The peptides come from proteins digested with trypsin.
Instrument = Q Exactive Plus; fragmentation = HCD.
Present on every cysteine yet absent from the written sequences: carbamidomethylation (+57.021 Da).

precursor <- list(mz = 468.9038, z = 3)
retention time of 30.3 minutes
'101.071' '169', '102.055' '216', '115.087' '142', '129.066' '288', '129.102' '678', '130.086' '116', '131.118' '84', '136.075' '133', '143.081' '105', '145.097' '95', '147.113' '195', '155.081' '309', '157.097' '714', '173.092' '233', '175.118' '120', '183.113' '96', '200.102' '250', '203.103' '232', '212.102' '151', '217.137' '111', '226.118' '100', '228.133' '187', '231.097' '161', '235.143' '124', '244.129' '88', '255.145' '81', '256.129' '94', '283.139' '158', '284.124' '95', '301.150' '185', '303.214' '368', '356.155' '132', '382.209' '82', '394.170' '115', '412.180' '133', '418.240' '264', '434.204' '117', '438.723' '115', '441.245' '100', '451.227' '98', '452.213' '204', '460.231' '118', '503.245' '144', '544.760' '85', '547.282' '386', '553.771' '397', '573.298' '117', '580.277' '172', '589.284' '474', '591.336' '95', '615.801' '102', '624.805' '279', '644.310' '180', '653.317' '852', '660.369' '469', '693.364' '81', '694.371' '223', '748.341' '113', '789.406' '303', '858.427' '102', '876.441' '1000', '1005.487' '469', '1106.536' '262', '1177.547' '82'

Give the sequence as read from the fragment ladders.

The uncharged mass of the precursor at m/z 468.9038 (3+) is 1403.690 Da.

Start at 19.018 (water plus a proton) and follow the y series from the C-terminus:
y1 147.113: +128.095 = K
y2 303.214: +156.101 = R
y3 418.240: +115.026 = D
y4 547.282: +129.042 = E
y5 660.369: +113.087 = L/I
y6 789.406: +129.037 = E
y7 876.441: +87.035 = S
y8 1005.487: +129.046 = E
y9 1106.536: +101.049 = T
Subtract the last y ion from the whole peptide (MH+): 298.16 = a gap of unknown composition

Starting from a proton (1.007), the b series reads from the N-terminus:
b? 157.097: +156.090 = maybe R, or G + V; order not shown
b? 228.133: +71.036 = A
b? 858.427: +630.294 = a gap of unknown composition

b 228.133 plus y 1106.536 differs from the neutral mass plus two protons by 71.04 = A

That gives [gap 156.090]AATESELEDRK; these steps do not settle the rest. Each L may be isoleucine.

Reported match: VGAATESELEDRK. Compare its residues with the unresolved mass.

156.090 = VG (calculated 156.090)
Whole peptide: calculated 1403.689 Da, measured 1403.690.

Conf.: very high
Explained peaks:
876.441 → y7
653.317 → y12++
157.097 → b2
129.102 → a2
589.284 → y10++
660.369 → y5
1005.487 → y8
553.771 → y9++
547.282 → y4
303.214 → y2
155.081 → int AT-H2O
789.406 → y6
129.066 → int GA
624.805 → y11++
418.240 → y3
1106.536 → y9
200.102 → int GAA
173.092 → int AT
203.103 → int TE-CO
102.055 → immonium E
147.113 → y1
228.133 → b3
301.150 → int GAAT
644.310 → y12-H2O++
580.277 → y10-H2O++
101.071 → int GA-CO
231.097 → int TE
503.245 → y8++
115.087 → int AA-CO
130.086 → y1-NH3
438.723 → y7++
143.081 → int AA
858.427 → b9
615.801 → y11-H2O++
226.118 → int AAT-H2O
145.097 → int AT-CO
244.129 → int AAT
544.760 → y9-H2O++
382.209 → b5-H2O